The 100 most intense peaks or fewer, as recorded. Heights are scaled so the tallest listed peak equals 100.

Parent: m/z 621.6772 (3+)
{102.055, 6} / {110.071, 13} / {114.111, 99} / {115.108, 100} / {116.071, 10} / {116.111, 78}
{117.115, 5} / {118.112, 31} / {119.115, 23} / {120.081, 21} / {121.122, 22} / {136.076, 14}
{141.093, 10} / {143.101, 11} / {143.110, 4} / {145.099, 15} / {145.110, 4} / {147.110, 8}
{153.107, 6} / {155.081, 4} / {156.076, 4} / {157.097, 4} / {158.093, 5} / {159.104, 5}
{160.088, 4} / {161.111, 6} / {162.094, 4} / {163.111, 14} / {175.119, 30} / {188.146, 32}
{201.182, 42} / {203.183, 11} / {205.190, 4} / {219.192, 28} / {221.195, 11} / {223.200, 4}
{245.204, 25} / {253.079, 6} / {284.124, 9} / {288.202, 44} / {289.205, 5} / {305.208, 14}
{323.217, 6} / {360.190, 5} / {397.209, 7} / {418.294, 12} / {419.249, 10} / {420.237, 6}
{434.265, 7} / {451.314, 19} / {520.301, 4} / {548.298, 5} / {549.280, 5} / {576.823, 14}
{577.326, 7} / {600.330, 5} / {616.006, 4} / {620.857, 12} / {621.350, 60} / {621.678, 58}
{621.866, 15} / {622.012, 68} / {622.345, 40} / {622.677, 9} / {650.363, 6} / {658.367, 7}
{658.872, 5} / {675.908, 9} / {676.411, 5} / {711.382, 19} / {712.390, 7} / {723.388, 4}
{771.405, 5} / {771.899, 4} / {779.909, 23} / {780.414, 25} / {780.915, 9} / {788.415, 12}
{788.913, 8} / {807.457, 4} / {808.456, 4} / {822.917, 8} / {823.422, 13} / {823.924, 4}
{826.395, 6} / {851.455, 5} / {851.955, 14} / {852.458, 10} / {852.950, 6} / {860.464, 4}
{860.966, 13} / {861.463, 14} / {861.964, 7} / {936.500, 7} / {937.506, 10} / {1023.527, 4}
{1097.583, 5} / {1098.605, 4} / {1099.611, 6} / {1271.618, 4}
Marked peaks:
m/z 175.119: y1
m/z 288.202: y2
m/z 711.382: y5
m/z 826.395: y6
m/z 658.367: y8^2
m/z 419.249: b1
m/z 548.298: b2
m/z 576.823: b5^2
m/z 650.363: b6^2
m/z 788.415: b8^2
m/z 158.093: y1-NH3
m/z 779.909: b8-NH3^2
m/z 520.301: a2
m/z 616.006: p-NH3^3
m/z 621.678: p^3
m/z 102.055: immonium E
m/z 114.111: reporter
m/z 115.108: reporter
m/z 116.111: reporter
m/z 117.115: reporter
m/z 118.112: reporter
m/z 119.115: reporter
m/z 121.122: reporter
m/z 289.205: y2 13C
m/z 577.326: b5^2 13C
m/z 622.012: p^3 13C
m/z 622.345: p^3 13C2
m/z 622.677: p^3 13C3
m/z 658.872: y8^2 13C
m/z 712.390: y5 13C
m/z 780.414: b8-NH3^2 13C
m/z 780.915: b8-NH3^2 13C2
m/z 788.913: b8^2 13C
Best match: [iTRAQ8plex]-NEGK[iTRAQ8plex]DFFEIR (99%)
Modifications: an iTRAQ 8-plex tag on the N-terminus and an iTRAQ 8-plex tag on K4; Elemental formula: C70[13C]14H131N21[15N]2O24; Cleavages seen: 7 of 9; Organism: Penaeus vannamei; Observed mass: 1862.010 Da; Order not shown by the fragments: G3-K4, F7-E8

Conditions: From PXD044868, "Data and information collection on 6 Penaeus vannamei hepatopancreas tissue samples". Source organism: Penaeus vannamei. Sample details: material: hepatopancreas; treatment: white spot syndrome virus infection; time: 12 h post infection. Protein digestion was performed with trypsin. These spectra were measured on Q Exactive HF.